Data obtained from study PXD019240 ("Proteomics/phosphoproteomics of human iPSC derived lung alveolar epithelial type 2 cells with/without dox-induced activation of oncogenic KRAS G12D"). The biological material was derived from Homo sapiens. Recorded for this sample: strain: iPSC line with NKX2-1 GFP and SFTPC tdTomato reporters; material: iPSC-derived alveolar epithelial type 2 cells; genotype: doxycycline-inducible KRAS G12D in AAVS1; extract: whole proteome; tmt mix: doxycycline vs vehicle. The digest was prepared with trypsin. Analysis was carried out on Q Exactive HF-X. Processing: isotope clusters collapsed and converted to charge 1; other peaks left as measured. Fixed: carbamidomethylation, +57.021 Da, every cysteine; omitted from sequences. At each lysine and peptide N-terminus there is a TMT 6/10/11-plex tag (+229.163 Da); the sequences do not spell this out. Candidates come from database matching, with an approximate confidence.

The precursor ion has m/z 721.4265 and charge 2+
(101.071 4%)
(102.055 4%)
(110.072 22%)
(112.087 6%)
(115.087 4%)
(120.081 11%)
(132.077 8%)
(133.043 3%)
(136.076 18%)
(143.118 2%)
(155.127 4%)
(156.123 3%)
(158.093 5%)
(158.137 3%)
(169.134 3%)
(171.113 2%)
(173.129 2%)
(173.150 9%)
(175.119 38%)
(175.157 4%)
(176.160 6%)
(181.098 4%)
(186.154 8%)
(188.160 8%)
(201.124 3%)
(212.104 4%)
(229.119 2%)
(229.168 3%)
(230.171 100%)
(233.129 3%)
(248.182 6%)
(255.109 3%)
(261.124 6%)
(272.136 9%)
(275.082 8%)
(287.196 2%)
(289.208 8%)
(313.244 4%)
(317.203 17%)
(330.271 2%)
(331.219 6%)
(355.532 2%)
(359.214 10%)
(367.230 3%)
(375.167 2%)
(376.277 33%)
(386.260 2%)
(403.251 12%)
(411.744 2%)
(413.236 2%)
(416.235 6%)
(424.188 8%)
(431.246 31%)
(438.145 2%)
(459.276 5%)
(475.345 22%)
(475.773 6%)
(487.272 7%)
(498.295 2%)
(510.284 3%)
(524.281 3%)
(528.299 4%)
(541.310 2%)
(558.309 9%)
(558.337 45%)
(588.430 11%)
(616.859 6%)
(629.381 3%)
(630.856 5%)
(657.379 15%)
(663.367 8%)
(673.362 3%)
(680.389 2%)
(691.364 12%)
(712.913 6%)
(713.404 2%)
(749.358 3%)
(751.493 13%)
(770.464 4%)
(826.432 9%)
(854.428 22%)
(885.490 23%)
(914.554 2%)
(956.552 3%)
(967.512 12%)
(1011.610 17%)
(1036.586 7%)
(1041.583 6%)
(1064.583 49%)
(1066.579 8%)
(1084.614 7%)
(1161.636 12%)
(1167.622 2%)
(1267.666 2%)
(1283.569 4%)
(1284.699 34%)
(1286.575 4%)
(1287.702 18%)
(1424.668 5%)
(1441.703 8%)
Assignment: SNPYYIVK, probability 0.99
Mods: only the fixed ones
Chemical formula: C63[13C]8H110N12[15N]2O17
Calculated monoisotopic mass: 1440.8382 Da
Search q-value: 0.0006
Protein: Structural maintenance of chromosomes protein 3 (SMC3, Q9UQE7)
Position in protein: 133-140
Protein's organism: Homo sapiens
Measured neutral mass: 1440.838 Da
Residues whose order the peaks leave open: none
Peak annotations:
  376.277 y1
  475.345 y2
  588.430 y3
  751.493 y4
  914.554 y5
  1011.610 y6
  317.203 b1
  431.246 b2
  528.299 b3
  691.364 b4
  854.428 b5
  967.512 b6
  1066.579 b7
  413.236 b2-H2O
  510.284 b3-H2O
  289.208 a1
  403.251 a2
  663.367 a4
  826.432 a5
  712.913 p-NH3++
  375.167 NPY internal
  424.188 PYY internal
  136.076 Y immonium
  230.171 whole tag